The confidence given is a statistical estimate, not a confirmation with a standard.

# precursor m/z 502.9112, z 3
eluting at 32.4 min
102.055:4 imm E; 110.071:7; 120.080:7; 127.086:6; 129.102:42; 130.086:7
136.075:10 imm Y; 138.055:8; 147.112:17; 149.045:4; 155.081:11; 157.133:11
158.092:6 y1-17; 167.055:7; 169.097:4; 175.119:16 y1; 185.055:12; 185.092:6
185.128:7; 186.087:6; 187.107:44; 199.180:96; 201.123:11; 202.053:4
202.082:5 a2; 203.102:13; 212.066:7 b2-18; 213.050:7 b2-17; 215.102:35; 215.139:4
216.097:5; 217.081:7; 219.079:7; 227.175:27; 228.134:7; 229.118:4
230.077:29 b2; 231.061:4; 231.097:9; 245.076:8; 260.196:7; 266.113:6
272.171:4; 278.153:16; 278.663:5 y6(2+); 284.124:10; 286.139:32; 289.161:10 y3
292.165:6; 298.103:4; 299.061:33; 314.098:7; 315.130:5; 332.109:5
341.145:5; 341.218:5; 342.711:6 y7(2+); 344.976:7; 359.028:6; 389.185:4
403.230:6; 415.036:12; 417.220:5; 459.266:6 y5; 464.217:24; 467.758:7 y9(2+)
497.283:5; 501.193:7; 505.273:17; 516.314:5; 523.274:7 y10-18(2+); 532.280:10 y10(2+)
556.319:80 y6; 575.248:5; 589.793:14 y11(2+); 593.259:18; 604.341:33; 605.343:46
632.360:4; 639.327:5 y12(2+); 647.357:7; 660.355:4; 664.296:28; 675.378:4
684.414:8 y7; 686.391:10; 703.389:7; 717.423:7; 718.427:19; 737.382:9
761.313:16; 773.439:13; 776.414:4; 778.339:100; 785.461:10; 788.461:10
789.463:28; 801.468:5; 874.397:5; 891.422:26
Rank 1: DNVDESYKPGLGGR, 0.99
Modifications: none | Monoisotopic mass: 1505.7110 Da | Precursor error: +0.5 ppm | Share of listed intensity explained: 18% | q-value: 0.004 | Cleavage: one end was not made by the enzyme | Order not fixed by the main ion series: D1-N2, S6-Y7, G10-L11

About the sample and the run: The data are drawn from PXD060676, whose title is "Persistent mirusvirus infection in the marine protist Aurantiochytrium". The sample: organism: Aurantiochytrium limacinum; strain: ATCC MYA-1381. The digestion used trypsin. MS/MS on Orbitrap Fusion Lumos, fragmentation by HCD.